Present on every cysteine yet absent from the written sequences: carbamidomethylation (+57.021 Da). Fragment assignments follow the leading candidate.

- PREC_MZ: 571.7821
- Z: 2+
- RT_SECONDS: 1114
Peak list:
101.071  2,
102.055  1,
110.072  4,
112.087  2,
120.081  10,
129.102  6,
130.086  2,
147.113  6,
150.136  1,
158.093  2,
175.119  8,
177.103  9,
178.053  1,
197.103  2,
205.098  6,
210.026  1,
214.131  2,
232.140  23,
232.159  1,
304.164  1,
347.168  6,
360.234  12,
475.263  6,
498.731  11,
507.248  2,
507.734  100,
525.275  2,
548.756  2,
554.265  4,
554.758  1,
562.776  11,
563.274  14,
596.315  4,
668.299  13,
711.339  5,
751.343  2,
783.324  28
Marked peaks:
- y1, 147.113
- y3, 360.234
- y4, 475.263
- y6, 711.339
- b2, 205.098
- b3, 304.164
- b6, 668.299
- b7, 783.324
- b9++, 498.731
- y1-H2O, 129.102
- y1-NH3, 130.086
- y6-H2O++, 347.168
- a2, 177.103
- p-H2O++, 562.776
- p-NH3++, 563.274
- internal-GR, 214.131
- imm Q, 101.071
- imm R-NH3, 112.087
- imm F, 120.081
Leading candidate: GFVQVDDGRK plus a sodium ion in place of a proton (+21.982 Da), site not determined
Estimated probability: 90%
Not ruled out: -
From protein: Arginine--tRNA ligase, cytoplasmic (RARS1, P54136); Taxon: Homo sapiens; Observed mass: 1141.550 Da

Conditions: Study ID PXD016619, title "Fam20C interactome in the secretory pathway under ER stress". The sample was prepared from Homo sapiens. Conditions of this sample: strain: HepG2; material: cells; genotype: FLAG-tagged Fam20C overexpression; extract: anti-FLAG immunoprecipitation, in-gel digest. Peptides were generated by digestion with trypsin. Which instrument and fragmentation? Q Exactive and HCD.